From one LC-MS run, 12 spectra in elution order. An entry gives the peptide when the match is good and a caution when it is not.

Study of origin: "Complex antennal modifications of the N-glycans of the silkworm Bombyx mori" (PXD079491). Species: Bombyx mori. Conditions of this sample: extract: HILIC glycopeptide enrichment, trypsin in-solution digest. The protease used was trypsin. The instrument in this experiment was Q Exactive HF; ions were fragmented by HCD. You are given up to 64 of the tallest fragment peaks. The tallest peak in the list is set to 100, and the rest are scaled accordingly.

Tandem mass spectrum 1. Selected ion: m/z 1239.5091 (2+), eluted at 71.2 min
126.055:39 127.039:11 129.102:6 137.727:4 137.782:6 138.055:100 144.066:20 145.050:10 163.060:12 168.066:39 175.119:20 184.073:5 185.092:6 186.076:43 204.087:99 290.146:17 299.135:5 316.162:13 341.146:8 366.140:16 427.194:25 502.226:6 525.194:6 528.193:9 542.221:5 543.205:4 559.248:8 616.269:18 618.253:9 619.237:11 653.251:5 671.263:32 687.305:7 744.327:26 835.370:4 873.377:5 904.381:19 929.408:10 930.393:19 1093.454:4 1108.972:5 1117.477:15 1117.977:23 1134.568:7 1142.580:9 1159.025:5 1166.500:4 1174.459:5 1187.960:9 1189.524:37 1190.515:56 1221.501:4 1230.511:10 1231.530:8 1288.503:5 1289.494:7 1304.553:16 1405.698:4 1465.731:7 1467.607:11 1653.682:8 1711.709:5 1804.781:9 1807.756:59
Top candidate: EDPSGGQPGGEYNPYGQ[+0.9840]GAGGPDDR
Match probability: 95%
Mods: deamidation on Q17; Precursor mass error: +1.3 ppm
Labelled peaks: 175.119: y1; 290.146: y2; 299.135: internal PSGG; 341.146: internal PGGE; 427.194: internal PSGGQ; 502.226: y4; 525.194: b6-18; 542.221: y5-17; 543.205: b6; 559.248: y5; 616.269: y6; 618.253: internal PGGEYN; 653.251: b7-18; 671.263: b7; 687.305: y7; 744.327: y8; 873.377: y9; 904.381: y18^2; 930.393: y10; 1093.454: y11; 1117.477: y23^2; 1117.977: y23^2 13C; 1174.459: b12; 1190.515: y12; 1230.511: precursor-18^2; 1288.503: b13; 1304.553: y13; 1467.607: y14; 1653.682: y16; 1807.756: y18

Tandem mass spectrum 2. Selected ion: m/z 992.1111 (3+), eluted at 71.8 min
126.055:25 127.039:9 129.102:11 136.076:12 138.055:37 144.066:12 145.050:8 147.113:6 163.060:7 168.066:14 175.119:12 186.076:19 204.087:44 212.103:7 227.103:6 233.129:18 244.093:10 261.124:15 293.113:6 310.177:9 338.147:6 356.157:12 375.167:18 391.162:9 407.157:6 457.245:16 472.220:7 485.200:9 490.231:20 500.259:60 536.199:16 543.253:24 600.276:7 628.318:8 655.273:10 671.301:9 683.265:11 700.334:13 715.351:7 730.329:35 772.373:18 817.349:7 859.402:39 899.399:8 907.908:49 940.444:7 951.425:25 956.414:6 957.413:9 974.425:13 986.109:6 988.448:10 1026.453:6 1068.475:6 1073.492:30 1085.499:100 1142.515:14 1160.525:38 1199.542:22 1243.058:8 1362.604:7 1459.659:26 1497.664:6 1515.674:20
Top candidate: PYTQPGSQDVSPGGGSPYNPESGSQPNNR
Match probability: 99%
Mods: none; Precursor mass error: -0.4 ppm
Labelled peaks: 136.076: Y immonium; 175.119: y1; 212.103: internal NP; 227.103: internal PE; 233.129: a2; 244.093: internal QD; 261.124: b2; 356.157: internal PGGGS; 375.167: internal PYN; 472.220: b4-18; 485.200: internal PGSQD; 490.231: b4; 500.259: y4; 543.253: y10^2; 600.276: y11^2; 628.318: y5; 715.351: y6; 730.329: y13^2; 772.373: y7; 859.402: b8; 899.399: y18-17^2; 907.908: y18^2; 951.425: y19^2; 956.414: b9-18; 974.425: b9; 986.109: precursor-18^3; 988.448: y9; 1068.475: y10-17; 1073.492: b10; 1085.499: y10; 1142.515: b11-18; 1160.525: b11; 1199.542: y11; 1243.058: y25^2; 1362.604: y12; 1459.659: y13; 1497.664: b16-18; 1515.674: b16

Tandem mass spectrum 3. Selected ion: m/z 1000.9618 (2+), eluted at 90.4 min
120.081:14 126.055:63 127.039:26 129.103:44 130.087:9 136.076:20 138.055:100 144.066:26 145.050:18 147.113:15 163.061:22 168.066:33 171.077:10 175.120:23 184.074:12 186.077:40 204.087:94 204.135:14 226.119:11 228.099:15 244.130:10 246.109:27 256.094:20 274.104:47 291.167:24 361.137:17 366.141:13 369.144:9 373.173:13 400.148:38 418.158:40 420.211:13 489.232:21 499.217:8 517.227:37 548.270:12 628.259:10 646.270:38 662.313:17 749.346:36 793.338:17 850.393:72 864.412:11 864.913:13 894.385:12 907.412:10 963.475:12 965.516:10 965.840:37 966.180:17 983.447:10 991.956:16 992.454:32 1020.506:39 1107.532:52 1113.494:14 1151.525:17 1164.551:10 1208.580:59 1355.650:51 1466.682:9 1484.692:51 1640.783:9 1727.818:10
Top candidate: [+57.0215]-SESGVEFTSGITSNQESGK
Match probability: 70%
Close rivals: none of these, 30%
Labelled peaks: 120.081: F immonium; 129.103: y1-18; 130.087: y1-17; 147.113: y1; 204.135: y2; 226.119: internal SGV-18; 244.130: internal SGV; 246.109: a2; 256.094: b2-18; 274.104: b2; 291.167: y3; 361.137: b3; 373.173: internal ESGV; 400.148: b4-18; 418.158: b4; 420.211: y4; 489.232: a5; 499.217: b5-18; 517.227: b5; 548.270: y5; 628.259: b6-18; 646.270: b6; 662.313: y6; 749.346: y7; 793.338: b7; 850.393: y8; 864.412: y17^2; 864.913: y17^2 13C; 894.385: b8; 963.475: y9; 991.956: precursor-18^2; 992.454: precursor-17^2; 1020.506: y10; 1107.532: y11; 1151.525: b11; 1208.580: y12; 1355.650: y13; 1466.682: y14-18; 1484.692: y14; 1640.783: y16; 1727.818: y17

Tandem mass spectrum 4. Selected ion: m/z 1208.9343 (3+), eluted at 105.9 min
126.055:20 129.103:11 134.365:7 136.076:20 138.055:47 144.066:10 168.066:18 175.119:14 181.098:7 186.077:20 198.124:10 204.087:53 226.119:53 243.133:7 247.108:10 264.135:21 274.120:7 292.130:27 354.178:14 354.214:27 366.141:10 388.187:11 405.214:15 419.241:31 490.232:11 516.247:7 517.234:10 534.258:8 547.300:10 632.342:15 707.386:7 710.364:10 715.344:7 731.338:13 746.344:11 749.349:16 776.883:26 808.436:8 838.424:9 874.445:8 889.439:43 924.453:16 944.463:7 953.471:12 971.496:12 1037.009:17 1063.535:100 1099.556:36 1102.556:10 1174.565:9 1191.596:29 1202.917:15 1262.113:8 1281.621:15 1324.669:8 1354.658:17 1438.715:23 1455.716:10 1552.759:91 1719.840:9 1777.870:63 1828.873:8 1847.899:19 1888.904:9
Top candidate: QYIESQPQKPQQTYQPQPTYQPQQYQPFR
Match probability: 99%
Mods: none; Precursor mass error: +10.4 ppm; Protein match: Putative cuticle protein (BmorCPR32, C0H6M4)
Labelled peaks: 136.076: Y immonium; 175.119: y1; 198.124: internal QP-28; 226.119: internal QP; 243.133: internal IE; 264.135: a2; 274.120: b2-18; 292.130: b2; 354.178: internal QPQ; 354.214: internal PQK; 388.187: b3-17; 405.214: b3; 419.241: y3; 490.232: internal TYQP; 516.247: b4-18; 517.234: b4-17; 534.258: b4; 547.300: y4; 707.386: internal PQKPQQ; 710.364: y5; 715.344: internal PQPTYQ; 731.338: b6-18; 749.349: b6; 776.883: y12^2; 838.424: y6; 889.439: y14^2; 924.453: b15^2; 944.463: y15-18^2; 953.471: y15^2; 1037.009: b17^2; 1063.535: y8; 1102.556: b9; 1174.565: y9-17; 1191.596: y9; 1202.917: precursor-18^3; 1262.113: y20^2; 1281.621: b21^2; 1354.658: y10; 1438.715: y23^2; 1455.716: b12; 1552.759: y12; 1719.840: b14; 1777.870: y14; 1847.899: b15; 1888.904: y15-17

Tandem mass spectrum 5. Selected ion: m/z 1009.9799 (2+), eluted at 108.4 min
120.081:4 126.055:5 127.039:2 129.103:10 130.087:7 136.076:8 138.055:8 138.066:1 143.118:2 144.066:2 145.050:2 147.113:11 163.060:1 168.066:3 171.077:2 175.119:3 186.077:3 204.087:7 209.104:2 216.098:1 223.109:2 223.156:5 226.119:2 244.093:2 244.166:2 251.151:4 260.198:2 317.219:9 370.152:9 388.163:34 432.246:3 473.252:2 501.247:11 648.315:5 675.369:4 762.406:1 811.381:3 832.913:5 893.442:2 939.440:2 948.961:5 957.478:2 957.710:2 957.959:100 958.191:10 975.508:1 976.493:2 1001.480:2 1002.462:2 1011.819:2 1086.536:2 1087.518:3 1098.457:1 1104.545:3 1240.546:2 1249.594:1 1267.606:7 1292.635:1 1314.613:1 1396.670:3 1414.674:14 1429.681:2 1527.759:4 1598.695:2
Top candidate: [+57.0215]-GETFVHTNELQMEEAVK
Match probability: 30%
Close rivals: none of these, 70%
Labelled peaks: 120.081: F immonium; 129.103: y1-18; 130.087: y1-17; 147.113: y1; 216.098: a2; 244.093: b2; 317.219: y3; 648.315: b11-18^2; 811.381: b7-18; 1001.480: precursor-17^2; 1527.759: y13

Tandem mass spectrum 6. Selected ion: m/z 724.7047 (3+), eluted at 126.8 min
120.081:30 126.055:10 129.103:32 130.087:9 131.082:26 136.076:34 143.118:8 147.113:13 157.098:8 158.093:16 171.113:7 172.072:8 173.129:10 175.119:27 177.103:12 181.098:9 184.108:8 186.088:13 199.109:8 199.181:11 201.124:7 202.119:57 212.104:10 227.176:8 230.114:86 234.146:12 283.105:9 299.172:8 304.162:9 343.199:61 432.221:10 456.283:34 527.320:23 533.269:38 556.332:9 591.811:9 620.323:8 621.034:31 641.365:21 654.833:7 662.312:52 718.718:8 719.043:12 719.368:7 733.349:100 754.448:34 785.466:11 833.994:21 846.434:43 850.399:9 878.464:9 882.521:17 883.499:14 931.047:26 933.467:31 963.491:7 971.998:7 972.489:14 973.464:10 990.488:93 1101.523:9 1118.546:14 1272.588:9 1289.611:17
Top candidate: [+57.0215]-TALLANLEGNQGSLAETQER
Match probability: 70%
Close rivals: none of these, 30%
Labelled peaks: 131.082: a1; 158.093: y1-17; 172.072: internal GN; 173.129: internal SL-28; 175.119: y1; 186.088: internal AN; 199.181: internal LL-28; 201.124: internal SL; 202.119: a2; 212.104: b2-18; 227.176: internal LL; 230.114: b2; 299.172: internal LAN; 304.162: y2; 343.199: b3; 432.221: y3; 456.283: b4; 527.320: b5; 533.269: y4; 641.365: b6; 662.312: y5; 733.349: y6; 754.448: b7; 846.434: y7; 850.399: y16-17^2; 883.499: b8; 933.467: y8; 963.491: y18-17^2; 971.998: y18^2; 973.464: y9-17; 990.488: y9; 1101.523: y10-17; 1118.546: y10; 1272.588: y12-17; 1289.611: y12

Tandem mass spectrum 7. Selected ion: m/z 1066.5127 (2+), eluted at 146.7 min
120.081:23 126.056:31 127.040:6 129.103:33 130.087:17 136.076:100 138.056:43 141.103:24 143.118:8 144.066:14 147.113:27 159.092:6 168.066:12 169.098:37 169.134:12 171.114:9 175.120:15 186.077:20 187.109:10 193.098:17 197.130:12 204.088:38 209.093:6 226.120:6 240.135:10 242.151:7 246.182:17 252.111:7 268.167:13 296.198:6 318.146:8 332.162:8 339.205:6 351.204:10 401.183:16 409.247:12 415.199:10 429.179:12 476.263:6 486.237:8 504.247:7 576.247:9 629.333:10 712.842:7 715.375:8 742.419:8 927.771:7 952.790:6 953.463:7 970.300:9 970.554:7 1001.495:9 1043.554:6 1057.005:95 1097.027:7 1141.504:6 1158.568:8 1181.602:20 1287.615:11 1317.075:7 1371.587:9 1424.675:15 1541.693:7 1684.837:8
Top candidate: EPGYFLHEDATELGYYVK selected as M+1
Match probability: 99%
Mods: none
Labelled peaks: 120.081: F immonium; 129.103: y1-18; 130.087: y1-17; 136.076: Y immonium; 143.118: internal LG-28; 147.113: y1; 171.114: internal LG; 209.093: b2-18; 246.182: y2; 318.146: internal PGY; 409.247: y3; 429.179: b4-18; 576.247: b5-18; 629.333: y5; 712.842: y12^2; 742.419: y6; 1001.495: y17^2; 1043.554: y9; 1057.005: precursor-18^2; 1141.504: b10-18; 1158.568: y10; 1287.615: y11; 1371.587: b12-18; 1424.675: y12; 1541.693: b14-18; 1684.837: y14

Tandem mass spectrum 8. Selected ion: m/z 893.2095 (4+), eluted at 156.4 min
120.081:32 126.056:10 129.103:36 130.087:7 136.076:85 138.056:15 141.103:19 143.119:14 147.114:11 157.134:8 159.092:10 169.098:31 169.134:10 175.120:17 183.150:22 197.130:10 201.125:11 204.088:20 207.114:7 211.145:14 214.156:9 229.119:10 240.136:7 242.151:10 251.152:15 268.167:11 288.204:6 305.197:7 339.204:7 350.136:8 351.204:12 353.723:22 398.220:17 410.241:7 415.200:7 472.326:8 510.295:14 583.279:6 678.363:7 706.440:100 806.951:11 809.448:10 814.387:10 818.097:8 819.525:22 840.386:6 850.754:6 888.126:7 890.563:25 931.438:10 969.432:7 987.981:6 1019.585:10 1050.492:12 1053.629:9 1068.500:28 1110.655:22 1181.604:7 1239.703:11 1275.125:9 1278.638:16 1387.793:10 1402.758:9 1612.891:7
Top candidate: IKDFDKDFVELEWTRPQTDGGAPITGYVIEK selected as M+2
Match probability: 60%
Close rivals: none of these, 40%
Labelled peaks: 120.081: F immonium; 129.103: y1-18; 130.087: y1-17; 136.076: Y immonium; 147.114: y1; 159.092: W immonium; 339.204: b3-18; 510.295: y9^2; 809.448: y7; 1019.585: y9; 1275.125: b22^2

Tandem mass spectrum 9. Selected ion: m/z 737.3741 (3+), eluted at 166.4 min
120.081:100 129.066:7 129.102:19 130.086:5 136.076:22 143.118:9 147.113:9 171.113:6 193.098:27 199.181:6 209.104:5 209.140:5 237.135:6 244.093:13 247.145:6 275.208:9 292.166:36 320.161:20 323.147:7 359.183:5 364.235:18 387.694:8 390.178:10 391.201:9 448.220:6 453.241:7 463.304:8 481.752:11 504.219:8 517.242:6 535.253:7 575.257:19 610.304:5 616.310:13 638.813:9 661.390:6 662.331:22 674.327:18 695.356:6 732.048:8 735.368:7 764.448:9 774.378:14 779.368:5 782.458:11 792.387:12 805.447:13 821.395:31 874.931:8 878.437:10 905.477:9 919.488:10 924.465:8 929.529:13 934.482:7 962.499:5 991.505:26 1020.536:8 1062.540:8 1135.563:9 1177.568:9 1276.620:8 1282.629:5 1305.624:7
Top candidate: [+57.0215]-YVAGSVTGLGADAGLFVANHAY
Match probability: 50%
Close rivals: none of these, 50%
Labelled peaks: 120.081: F immonium; 129.066: internal AG; 136.076: Y immonium; 143.118: internal VA-28; 171.113: internal VA; 193.098: a1; 209.104: internal HA; 244.093: internal GAD; 247.145: internal FV; 292.166: a2; 320.161: b2; 323.147: internal ANH; 390.178: y3; 391.201: b3; 448.220: b4; 504.219: y4; 517.242: b5-18; 535.253: b5; 575.257: y5; 616.310: b6-18; 674.327: y6; 735.368: b7; 774.378: b8-18; 792.387: b8; 821.395: y7; 905.477: b9; 934.482: y8; 962.499: b10; 991.505: y9; 1062.540: y10; 1177.568: y11; 1276.620: b14; 1305.624: y13

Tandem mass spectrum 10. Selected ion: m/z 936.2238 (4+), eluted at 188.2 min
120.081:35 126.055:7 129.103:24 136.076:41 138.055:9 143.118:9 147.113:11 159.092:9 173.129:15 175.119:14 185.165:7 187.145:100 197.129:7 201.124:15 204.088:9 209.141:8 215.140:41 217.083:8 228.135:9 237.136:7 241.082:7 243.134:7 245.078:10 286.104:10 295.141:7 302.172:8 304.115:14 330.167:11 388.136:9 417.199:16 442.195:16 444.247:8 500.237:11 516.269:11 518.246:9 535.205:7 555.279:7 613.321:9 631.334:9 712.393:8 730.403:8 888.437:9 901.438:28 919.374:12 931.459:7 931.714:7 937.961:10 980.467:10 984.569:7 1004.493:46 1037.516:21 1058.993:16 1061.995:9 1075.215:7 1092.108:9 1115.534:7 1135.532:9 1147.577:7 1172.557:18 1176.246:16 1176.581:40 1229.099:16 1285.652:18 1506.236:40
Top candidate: TISSEIVPSQEILNITEIVQHEKEEEYEYYK selected as M+1
Match probability: 90%
Mods: none; Protein match: Titin-like protein (Bmtitin1, Q8T102)
Labelled peaks: 129.103: y1-18; 136.076: Y immonium; 147.113: y1; 173.129: internal IS-28; 187.145: a2; 197.129: b2-18; 201.124: internal IS; 215.140: b2; 217.083: internal SE; 228.135: internal LN; 243.134: internal EI; 286.104: internal SSE-18; 302.172: b3; 304.115: internal SSE; 330.167: internal SEI; 388.136: internal EEE; 417.199: internal ISSE; 442.195: internal PSQE; 500.237: b5-18; 518.246: b5; 555.279: internal PSQEI; 613.321: b6-18; 631.334: b6; 712.393: b7-18; 730.403: b7; 931.459: precursor-18^4; 931.714: precursor-17^4; 1004.493: y24^3; 1037.516: y25^3; 1058.993: y16^2; 1075.215: y26^3; 1115.534: y17^2; 1172.557: y18^2; 1176.246: y29^3; 1176.581: y29^3 13C; 1229.099: y19^2; 1285.652: y20^2; 1506.236: y24^2

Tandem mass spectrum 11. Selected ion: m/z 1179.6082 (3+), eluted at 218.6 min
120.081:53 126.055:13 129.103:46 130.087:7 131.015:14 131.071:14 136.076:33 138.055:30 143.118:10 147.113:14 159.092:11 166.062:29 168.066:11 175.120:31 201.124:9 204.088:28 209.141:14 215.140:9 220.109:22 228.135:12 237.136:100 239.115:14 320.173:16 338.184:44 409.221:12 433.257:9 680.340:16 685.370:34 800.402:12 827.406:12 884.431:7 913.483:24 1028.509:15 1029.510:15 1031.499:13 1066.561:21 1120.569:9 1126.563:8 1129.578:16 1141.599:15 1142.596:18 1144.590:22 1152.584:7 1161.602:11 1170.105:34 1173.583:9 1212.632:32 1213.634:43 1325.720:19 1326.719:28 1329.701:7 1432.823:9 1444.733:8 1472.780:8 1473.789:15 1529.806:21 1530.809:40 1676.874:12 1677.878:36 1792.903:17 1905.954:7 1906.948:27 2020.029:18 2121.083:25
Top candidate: HNGRPFATGSRVHTLNDFGFIALDIDYIYAR
Match probability: 90%
Mods: none; Precursor mass error: +7.9 ppm; Protein match: KETTIN (Bmkettin, Q8T103)
Labelled peaks: 120.081: F immonium; 136.076: Y immonium; 175.120: y1; 320.173: internal VHT-18; 338.184: internal VHT; 409.221: y3; 685.370: y5; 800.402: y6; 913.483: y7; 1028.509: y8; 1029.510: y8 13C; 1120.569: y19-17^2; 1141.599: y9; 1142.596: y9 13C; 1170.105: y20-17^2; 1212.632: y10; 1213.634: y10 13C; 1325.720: y11; 1326.719: y11 13C; 1472.780: y12; 1529.806: y13; 1676.874: y14; 1905.954: y16

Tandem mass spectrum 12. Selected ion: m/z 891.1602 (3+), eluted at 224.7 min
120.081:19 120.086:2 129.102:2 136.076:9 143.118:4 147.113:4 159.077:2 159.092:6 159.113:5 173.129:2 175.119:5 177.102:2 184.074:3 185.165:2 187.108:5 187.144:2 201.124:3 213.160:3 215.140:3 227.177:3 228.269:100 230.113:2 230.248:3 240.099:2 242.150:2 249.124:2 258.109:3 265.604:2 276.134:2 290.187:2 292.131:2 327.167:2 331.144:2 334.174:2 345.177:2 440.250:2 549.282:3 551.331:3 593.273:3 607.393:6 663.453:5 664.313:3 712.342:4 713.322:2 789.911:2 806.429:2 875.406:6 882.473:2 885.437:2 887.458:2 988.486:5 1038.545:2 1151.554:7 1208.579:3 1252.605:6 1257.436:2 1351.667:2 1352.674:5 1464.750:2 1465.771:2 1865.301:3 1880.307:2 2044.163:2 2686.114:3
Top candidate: SVSALVFAAFVLLVTYIYYWSTR selected as M+2
Match probability: 99%
Mods: none
Labelled peaks: 120.081: F immonium; 136.076: Y immonium; 159.092: W immonium; 159.113: a2; 175.119: y1; 187.108: b2; 327.167: b4-18; 345.177: b4; 440.250: b5-18; 549.282: y4; 712.342: y5; 875.406: y6; 988.486: y7; 1151.554: y8; 1252.605: y9; 1351.667: y10; 1352.674: y10 13C; 1464.750: y11